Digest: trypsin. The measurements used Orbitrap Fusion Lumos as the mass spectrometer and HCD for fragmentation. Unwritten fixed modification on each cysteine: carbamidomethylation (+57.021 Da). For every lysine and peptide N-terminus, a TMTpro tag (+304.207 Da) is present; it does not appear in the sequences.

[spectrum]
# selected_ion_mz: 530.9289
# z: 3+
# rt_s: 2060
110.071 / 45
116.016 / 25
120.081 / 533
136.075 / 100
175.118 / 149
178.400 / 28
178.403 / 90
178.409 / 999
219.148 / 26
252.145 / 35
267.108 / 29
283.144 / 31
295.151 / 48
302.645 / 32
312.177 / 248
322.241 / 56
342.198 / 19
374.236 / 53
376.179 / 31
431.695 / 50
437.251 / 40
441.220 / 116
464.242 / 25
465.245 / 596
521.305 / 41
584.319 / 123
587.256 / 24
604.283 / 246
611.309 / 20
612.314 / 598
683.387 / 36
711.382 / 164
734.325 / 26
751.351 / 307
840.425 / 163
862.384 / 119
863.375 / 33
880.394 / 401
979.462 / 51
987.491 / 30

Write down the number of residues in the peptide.
9 amino acid residues.

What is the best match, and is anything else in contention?
CFVEFYEHR, 0.99

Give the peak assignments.
110.071 (imm H), 120.081 (imm F), 136.075 (imm Y), 175.118 (y(1)), 267.108 (internal EH), 295.151 (y(2)-NH3), 302.645 (y(4) 2+), 312.177 (y(2)), 376.179 (y(5) 2+), 431.695 (y(6)-H2O 2+), 437.251 (a(1)), 441.220 (y(3)), 465.245 (b(1)), 584.319 (a(2)), 587.256 (y(4)-NH3), 604.283 (y(4)), 612.314 (b(2)), 683.387 (a(3)), 711.382 (b(3)), 734.325 (y(5)-NH3), 751.351 (y(5)), 840.425 (b(4)), 862.384 (y(6)-H2O), 863.375 (y(6)-NH3), 880.394 (y(6)), 979.462 (y(7)), 987.491 (b(5))